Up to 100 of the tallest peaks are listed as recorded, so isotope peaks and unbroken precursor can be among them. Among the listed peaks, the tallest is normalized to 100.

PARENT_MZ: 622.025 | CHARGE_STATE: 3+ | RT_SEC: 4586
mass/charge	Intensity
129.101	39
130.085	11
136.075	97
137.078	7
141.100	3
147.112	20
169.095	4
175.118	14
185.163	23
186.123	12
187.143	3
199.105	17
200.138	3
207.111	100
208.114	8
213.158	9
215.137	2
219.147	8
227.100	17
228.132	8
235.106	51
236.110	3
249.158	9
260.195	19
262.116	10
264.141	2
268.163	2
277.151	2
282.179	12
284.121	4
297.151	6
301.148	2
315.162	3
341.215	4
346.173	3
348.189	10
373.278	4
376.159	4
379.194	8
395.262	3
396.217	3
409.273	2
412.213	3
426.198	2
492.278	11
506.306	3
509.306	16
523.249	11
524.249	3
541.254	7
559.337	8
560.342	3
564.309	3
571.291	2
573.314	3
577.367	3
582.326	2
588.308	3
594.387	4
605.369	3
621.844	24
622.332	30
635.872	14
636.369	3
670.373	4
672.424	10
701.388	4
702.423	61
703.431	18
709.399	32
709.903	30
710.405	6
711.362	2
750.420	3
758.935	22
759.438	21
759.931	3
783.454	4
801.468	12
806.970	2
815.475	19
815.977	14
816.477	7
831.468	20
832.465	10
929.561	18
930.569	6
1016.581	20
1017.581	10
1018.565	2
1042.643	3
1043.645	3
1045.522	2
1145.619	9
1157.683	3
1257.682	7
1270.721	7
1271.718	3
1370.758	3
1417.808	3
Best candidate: AYLVFNNLKELGEIIK 99%
PTMs: none
Calculated monoisotopic mass: 1863.0506 Da
Matched intensity: 61%
Cleavages seen: 12 of 15
Measured neutral mass: 1863.053 Da
Residues whose order the peaks leave open: A1-Y2, G12-E13
Assignments:
y1-H2O 129.101
y1-NH3 130.085
imm. Y 136.075
imm. Y iso1 137.078
y1 147.112
int LV-CO 185.163
y3++ 187.143
int NL-CO 200.138
a2 207.111
a2 iso1 208.114
int LV 213.158
int NL 228.132
b2 235.106
b2 iso1 236.110
int YL-CO 249.158
y2 260.195
int FN 262.116
int YL 277.151
b3 348.189
y3 373.278
int FNN 376.159
y5 559.337
y5 iso1 560.342
b10-NH3++ 588.308
y11++ 635.872
y11++ iso1 636.369
y6 672.424
y12++ 709.399
y12++ iso1 709.903
y12++ iso2 710.405
y13-NH3++ 750.420
y13++ 758.935
y13++ iso1 759.438
y7-H2O 783.454
y7 801.468
y14-NH3++ 806.970
y14++ 815.475
y14++ iso1 815.977
y14++ iso2 816.477
y8 929.561
y8 iso1 930.569
y9 1042.643
y9 iso1 1043.645
y11 1270.721
y11 iso1 1271.718
y12 1417.808

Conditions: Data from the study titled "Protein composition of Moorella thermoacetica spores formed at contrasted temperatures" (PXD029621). The sample is from Moorella thermoacetica ATCC 39073. Proteins were proteolysed with trypsin. Instrument = Exactive Plus; fragmentation = HCD.